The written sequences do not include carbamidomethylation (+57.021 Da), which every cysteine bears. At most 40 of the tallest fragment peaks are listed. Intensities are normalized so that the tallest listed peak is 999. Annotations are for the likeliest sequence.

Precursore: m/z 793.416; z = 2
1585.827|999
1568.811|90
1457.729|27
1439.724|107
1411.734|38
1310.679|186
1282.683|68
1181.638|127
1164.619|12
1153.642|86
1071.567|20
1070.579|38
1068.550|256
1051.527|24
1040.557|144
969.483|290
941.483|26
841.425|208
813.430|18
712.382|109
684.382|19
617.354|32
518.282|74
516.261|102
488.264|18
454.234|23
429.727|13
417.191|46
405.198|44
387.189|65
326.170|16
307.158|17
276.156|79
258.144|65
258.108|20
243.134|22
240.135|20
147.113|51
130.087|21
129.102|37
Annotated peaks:
| m/z | ion |
|---|---|
| 1585.827 | precursor |
| 969.483 | b8 |
| 1068.550 | b9 |
| 841.425 | b7 |
| 1310.679 | b11 |
| 1040.557 | a9 |
| 1181.638 | b10 |
| 712.382 | b6 |
| 1439.724 | b12 |
| 516.261 | b4 |
| 1153.642 | a10 |
| 276.156 | y2 |
| 518.282 | y4 |
| 1282.683 | a11 |
| 258.144 | y2-H2O |
| 387.189 | y3-H2O |
| 147.113 | y1 |
| 417.191 | b3 |
| 405.198 | y3 |
| 1411.734 | a12 |
| 1070.579 | y9 |
| 129.102 | y1-H2O |
| 617.354 | y5 |
| 941.483 | a8 |
| 1051.527 | b9-NH3 |
| 454.234 | int PVEQ |
| 243.134 | int LE |
| 130.087 | y1-NH3 |
| 258.108 | int EQ |
| 813.430 | a7 |
| 488.264 | a4 |
| 326.170 | int EVP |
| 1164.619 | b10-NH3 |
Assignment: RMEVPVEQVLEEK (very high, 99%)
Calculated mass: 1584.8181 Da | Share of listed intensity explained: 94% | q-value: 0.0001 | Protein: Heterogeneous nuclear ribonucleoprotein U-like protein 1 (LOC113505054, A0A7E5WSU1) | Organism: Trichoplusia ni | Observed mass: 1584.817 Da

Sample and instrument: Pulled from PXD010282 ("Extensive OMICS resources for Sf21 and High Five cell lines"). The study covers Spodoptera frugiperda and Trichoplusia ni. Proteolysis was carried out with trypsin. Fragment peaks have been charge-reduced to 1+ wherever their charge could be determined.